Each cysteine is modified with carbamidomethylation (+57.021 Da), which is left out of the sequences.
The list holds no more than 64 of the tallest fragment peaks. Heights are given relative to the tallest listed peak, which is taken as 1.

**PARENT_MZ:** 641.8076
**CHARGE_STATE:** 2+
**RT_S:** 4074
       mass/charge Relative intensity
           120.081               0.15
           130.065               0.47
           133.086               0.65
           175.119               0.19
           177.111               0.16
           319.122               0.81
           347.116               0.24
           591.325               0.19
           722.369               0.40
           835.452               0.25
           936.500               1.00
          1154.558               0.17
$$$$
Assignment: CWTLMTMAIR, probability 0.99
Monoisotopic mass: 1281.6032 Da; Precursor error: -2.0 ppm; Cleavages seen: 5 of 9; Protein: DNA primase small subunit (PRIM1, P49642); Residues: 131-140; Protein's organism: Homo sapiens; Observed mass: 1281.601 Da; Residues the ladder does not order: C1-W2, T6-I9
Marked peaks: y1 = 175.12, a2 = 319.12, b2 = 347.12, y5 = 591.33, y6 = 722.37, y7 = 835.45, y8 = 936.50

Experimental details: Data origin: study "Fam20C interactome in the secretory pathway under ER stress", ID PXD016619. Species of origin: Homo sapiens. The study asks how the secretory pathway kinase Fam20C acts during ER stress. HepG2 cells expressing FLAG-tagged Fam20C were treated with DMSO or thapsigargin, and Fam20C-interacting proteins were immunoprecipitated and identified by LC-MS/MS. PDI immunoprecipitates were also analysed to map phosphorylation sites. The sample: strain: HepG2; material: cells; genotype: FLAG-tagged Fam20C overexpression; extract: anti-FLAG immunoprecipitation, in-gel digest. Digest: trypsin. For these measurements the instrument was Q Exactive and fragmentation was done by HCD.